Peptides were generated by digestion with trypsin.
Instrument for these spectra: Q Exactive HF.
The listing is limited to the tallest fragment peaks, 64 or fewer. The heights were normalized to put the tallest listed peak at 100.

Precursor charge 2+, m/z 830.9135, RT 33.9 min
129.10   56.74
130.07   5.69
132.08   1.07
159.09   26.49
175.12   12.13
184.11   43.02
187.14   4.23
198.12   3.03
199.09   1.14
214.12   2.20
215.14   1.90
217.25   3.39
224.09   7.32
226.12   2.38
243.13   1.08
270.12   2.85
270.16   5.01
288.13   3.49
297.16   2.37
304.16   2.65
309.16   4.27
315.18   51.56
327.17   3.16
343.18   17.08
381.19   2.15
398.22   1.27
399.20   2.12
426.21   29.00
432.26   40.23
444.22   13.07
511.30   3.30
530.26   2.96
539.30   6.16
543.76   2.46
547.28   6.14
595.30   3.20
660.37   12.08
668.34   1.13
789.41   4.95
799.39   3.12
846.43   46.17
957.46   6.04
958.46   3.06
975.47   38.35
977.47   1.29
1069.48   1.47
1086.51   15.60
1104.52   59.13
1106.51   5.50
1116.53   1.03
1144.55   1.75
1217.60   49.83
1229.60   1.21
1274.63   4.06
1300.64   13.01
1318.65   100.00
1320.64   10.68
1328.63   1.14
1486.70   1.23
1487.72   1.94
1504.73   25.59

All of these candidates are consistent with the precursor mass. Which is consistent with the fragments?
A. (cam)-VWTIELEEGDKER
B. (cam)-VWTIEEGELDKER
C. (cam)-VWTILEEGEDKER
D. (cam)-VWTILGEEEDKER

Answer: B ((cam)-VWTIEEGELDKER). Per candidate, the matched b and y ions number 12 for A, 15 for B, 11 for C and 11 for D.

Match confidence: 85%
Annotation:
1318.65	y11
1104.52	y9
129.10	a1
315.18	a2
1217.60	y10
846.43	y7
432.26	y3
975.47	y8
426.21	b3-H2O
159.09	imm. W
1504.73	y12
343.18	b2
1086.51	y9-H2O
444.22	b3
1300.64	y11-H2O
175.12	y1
660.37	y5
539.30	b4-H2O
547.28	y4
957.46	y8-H2O
789.41	y6
187.14	internal TI-CO
288.13	internal WT
958.46	y8-NH3
530.26	y4-NH3
270.12	internal WT-H2O
304.16	y2
1487.72	b12 M+1
215.14	internal TI
1486.70	b12
668.34	b5-H2O
243.13	internal IE